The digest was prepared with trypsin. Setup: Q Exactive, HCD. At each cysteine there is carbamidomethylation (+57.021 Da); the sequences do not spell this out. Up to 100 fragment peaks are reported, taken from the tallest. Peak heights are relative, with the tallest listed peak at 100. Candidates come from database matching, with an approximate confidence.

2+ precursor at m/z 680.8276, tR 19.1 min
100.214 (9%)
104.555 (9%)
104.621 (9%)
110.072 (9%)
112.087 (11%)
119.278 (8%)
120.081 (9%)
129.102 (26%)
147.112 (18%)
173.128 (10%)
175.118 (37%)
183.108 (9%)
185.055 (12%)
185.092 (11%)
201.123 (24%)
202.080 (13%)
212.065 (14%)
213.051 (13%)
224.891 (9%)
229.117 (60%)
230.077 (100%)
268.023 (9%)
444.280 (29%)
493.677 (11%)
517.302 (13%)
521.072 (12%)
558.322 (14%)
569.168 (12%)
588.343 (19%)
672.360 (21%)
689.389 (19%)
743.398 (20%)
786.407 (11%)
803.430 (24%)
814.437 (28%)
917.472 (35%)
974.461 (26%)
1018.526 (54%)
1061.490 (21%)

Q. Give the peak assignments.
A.
| m/z | ion |
|---|---|
| 147.11 | y1 |
| 444.28 | y4 |
| 558.32 | y5 |
| 672.36 | y6 |
| 743.40 | y7 |
| 814.44 | y8 |
| 974.46 | y9 |
| 1061.49 | y10 |
| 229.12 | b2 |
| 129.10 | y1-H2O |
| 201.12 | a2 |

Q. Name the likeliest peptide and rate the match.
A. LDASCAANNPSLK
How sure: 99%
Other possibilities: none
Probably mixed in: DNITNNTAAATVR (2+, m/z 680.85): y1 175.12, b2 230.08, y6 588.34, y7 689.39, y8 803.43, y9 917.47, y10 1018.53